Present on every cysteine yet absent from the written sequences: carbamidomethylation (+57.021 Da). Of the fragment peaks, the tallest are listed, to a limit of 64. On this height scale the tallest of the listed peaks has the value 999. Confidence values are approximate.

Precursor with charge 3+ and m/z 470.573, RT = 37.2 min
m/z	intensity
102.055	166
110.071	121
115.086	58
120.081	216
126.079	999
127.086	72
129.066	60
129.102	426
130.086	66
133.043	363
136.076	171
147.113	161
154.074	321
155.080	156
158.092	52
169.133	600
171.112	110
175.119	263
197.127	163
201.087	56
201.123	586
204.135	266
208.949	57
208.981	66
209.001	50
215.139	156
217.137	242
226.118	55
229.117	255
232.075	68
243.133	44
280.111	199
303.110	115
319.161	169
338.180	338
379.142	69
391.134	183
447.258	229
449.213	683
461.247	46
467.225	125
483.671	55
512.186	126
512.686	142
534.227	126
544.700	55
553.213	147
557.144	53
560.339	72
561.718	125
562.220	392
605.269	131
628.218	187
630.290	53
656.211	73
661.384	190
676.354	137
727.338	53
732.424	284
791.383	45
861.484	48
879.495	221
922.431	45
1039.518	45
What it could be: {"VEAACFATIKDGK": "confident, 99%"}
Molecular formula: C61H100N16O20S; Share of listed intensity explained: 35%; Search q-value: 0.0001; From protein: Isocitrate dehydrogenase [NAD] subunit, mitochondrial (IDH3A, A0ABI7Z6N7); Position in protein: 327-339; Organism: Felis catus; Order taken from the database: V1-E2
Assignments:
102.055	166	imm(E)
110.071	121	n/a
115.086	58	n/a
120.081	216	imm(F)
126.079	999	n/a
127.086	72	n/a
129.066	60	n/a
129.102	426	y1-H2O
130.086	66	y1-NH3
133.043	363	imm(C(cam))
136.076	171	n/a
147.113	161	y1
154.074	321	n/a
155.080	156	n/a
158.092	52	n/a
169.133	600	n/a
171.112	110	n/a
175.119	263	n/a
197.127	163	n/a
201.087	56	n/a
201.123	586	a2
204.135	266	y2
208.949	57	n/a
208.981	66	n/a
209.001	50	n/a
215.139	156	n/a
217.137	242	n/a
226.118	55	n/a
229.117	255	b2
232.075	68	n/a
243.133	44	n/a
280.111	199	n/a
303.110	115	internal AAC
319.161	169	y3
338.180	338	n/a
379.142	69	internal ACF
391.134	183	n/a
447.258	229	y4
449.213	683	n/a
461.247	46	n/a
467.225	125	n/a
483.671	55	n/a
512.186	126	n/a
512.686	142	n/a
534.227	126	n/a
544.700	55	n/a
553.213	147	n/a
557.144	53	n/a
560.339	72	y5
561.718	125	n/a
562.220	392	n/a
605.269	131	n/a
628.218	187	n/a
630.290	53	n/a
656.211	73	n/a
661.384	190	y6
676.354	137	n/a
727.338	53	n/a
732.424	284	y7
791.383	45	n/a
861.484	48	y8-H2O
879.495	221	y8
922.431	45	n/a
1039.518	45	y9

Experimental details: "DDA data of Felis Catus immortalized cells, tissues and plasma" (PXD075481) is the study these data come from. The specimen is from Felis catus. Recorded for this sample: material: brain tissue; health: healthy. Digestion of the proteins employed trypsin. Instrument = Q Exactive HF; fragmentation = HCD.